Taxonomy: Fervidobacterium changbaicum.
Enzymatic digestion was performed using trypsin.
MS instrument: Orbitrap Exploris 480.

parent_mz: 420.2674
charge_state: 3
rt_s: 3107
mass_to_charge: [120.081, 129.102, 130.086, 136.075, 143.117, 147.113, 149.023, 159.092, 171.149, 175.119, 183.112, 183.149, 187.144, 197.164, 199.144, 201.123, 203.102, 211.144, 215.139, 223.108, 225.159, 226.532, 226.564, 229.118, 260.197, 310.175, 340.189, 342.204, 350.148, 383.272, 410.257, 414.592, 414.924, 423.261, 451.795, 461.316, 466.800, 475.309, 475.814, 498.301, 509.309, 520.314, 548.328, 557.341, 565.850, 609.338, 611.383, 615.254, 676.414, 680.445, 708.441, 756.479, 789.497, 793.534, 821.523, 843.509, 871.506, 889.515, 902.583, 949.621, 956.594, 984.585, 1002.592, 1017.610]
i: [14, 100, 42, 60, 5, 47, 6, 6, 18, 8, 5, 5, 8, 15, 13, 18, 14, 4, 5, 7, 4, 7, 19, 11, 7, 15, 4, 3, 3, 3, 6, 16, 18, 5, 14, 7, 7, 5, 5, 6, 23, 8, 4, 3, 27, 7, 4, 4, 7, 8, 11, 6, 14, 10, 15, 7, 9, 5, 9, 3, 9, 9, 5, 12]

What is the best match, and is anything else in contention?
KLDLLRPIYK 99%

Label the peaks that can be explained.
[(129.10, "y1-H2O"), (136.08, "Imm-Y"), (147.11, "y1"), (130.09, "y1-NH3"), (565.85, "y9²⁺"), (509.31, "y8²⁺"), (414.92, "precursor-NH3³⁺+i"), (201.12, "LD-CO internal"), (414.59, "precursor-NH3³⁺"), (310.18, "y2"), (451.80, "y7²⁺"), (789.50, "y6"), (1017.61, "y8"), (229.12, "LD internal"), (902.58, "y7"), (520.31, "y4"), (676.41, "y5"), (466.80, "b8-NH3²⁺"), (498.30, "DLLR internal"), (410.26, "b7-NH3²⁺"), (475.81, "b8²⁺+i"), (183.15, "PI-CO internal"), (423.26, "y3"), (475.31, "b8²⁺"), (340.19, "b3-NH3"), (211.14, "PI internal"), (548.33, "b9-NH3²⁺"), (225.16, "b2-NH3"), (557.34, "y9-NH3²⁺"), (949.62, "b8"), (342.20, "LDL internal")]

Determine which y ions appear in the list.
y1, y2, y3, y4, y5, y6, y7, y8 and y9.

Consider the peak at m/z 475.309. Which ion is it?
The peak at m/z 475.309 is b8²⁺: the first 8 residues (KLDLLRPI), charge 2+.